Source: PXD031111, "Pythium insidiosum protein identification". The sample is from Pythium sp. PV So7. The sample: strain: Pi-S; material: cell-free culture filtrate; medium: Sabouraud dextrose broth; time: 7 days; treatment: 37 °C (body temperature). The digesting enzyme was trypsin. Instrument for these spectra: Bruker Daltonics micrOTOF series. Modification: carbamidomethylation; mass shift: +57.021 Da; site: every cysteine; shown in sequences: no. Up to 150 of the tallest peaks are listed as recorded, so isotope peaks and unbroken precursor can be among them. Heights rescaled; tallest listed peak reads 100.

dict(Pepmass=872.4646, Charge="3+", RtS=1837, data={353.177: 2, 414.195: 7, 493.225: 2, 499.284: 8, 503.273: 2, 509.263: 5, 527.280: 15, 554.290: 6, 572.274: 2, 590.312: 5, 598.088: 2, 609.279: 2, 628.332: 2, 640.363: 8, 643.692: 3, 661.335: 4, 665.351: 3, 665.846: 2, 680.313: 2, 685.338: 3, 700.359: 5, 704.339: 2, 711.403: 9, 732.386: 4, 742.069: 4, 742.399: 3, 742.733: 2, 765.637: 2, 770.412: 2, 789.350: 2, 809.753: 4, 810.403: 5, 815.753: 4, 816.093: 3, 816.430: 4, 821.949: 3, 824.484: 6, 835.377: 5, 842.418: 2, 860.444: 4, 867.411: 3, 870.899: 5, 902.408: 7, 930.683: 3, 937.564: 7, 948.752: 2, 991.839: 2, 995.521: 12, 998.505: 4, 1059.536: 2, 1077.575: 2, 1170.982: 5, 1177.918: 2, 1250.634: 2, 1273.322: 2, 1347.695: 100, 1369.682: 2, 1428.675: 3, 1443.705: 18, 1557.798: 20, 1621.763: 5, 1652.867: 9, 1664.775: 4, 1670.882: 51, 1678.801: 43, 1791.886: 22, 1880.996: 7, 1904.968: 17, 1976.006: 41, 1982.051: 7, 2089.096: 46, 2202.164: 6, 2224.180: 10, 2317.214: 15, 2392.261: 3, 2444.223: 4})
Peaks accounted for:
1621.76: y14+
1678.80: y15+ +G
1791.89: y16+ +L
1904.97: y17+ +I
1976.01: y18+ +A
2089.10: y19+ +I
2202.16: y20+ +I
2317.21: y21+ +D
815.75: y22+++ +Q
414.20: b4+
527.28: b5+ +I
640.36: b6+ +I
711.40: b7+ +A
824.48: b8+ +I
937.56: b9+ +L
1369.68: b13+
509.26: b5-H2O+
499.28: a5+
816.09: y22+++ isotope
816.43: y22+++ 2nd isotope
Proposed peptide: GLQDIIAILGMDELSEDDKLTVAR
Match probability: 90%
Other contenders: none found
PTMs: none
Theoretical neutral mass: 2614.3524 Da
Precursor mass error: +7.5 ppm
Matched intensity: 42%
Bonds covered: 10 of 23
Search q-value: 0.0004
Order not fixed by the main ion series: G1-L2, M11-E13, L14-R24